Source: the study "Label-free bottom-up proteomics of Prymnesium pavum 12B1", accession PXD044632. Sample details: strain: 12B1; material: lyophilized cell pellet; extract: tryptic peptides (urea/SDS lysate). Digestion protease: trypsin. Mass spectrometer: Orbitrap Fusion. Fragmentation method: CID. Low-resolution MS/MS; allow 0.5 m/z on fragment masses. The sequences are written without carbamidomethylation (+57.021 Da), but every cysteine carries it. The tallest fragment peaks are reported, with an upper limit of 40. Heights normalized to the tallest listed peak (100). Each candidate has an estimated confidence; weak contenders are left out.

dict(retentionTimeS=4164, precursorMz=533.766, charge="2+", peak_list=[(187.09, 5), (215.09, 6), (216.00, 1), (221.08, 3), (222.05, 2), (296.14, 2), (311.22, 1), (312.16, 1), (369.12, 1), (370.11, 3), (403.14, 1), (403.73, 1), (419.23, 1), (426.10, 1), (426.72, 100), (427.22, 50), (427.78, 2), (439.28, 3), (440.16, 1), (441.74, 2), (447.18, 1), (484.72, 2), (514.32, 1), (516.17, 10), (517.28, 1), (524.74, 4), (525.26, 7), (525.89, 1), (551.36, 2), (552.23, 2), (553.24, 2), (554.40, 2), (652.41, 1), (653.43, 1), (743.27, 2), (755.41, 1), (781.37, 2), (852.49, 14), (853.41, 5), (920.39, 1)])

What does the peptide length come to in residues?
Residues: 9.

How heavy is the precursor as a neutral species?
1065.517 Da [(m/z − 1.00728) × 2].

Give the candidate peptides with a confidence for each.
DVPGFYVNR (99%)

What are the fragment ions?
m/z 187.09: a2
m/z 215.09: b2
m/z 370.11: y3-18
m/z 426.72: y7(2+)
m/z 516.17: b5
m/z 517.28: b5 isotope
m/z 524.74: precursor-18(2+)
m/z 551.36: y4
m/z 852.49: y7
m/z 853.41: y7 isotope

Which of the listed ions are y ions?
y4 and y7.

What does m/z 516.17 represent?
m/z 516.17 is assigned as b5, that is, the first 5 residues (DVPGF), charge 1+.

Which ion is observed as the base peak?
m/z 426.72 is labelled y7(2+), which refers to the last 7 residues (PGFYVNR), charge 2+.

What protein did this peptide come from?
enoyl-CoA hydratase (AB1Y20_000089, A0AB34K5D5), residues 518 to 526.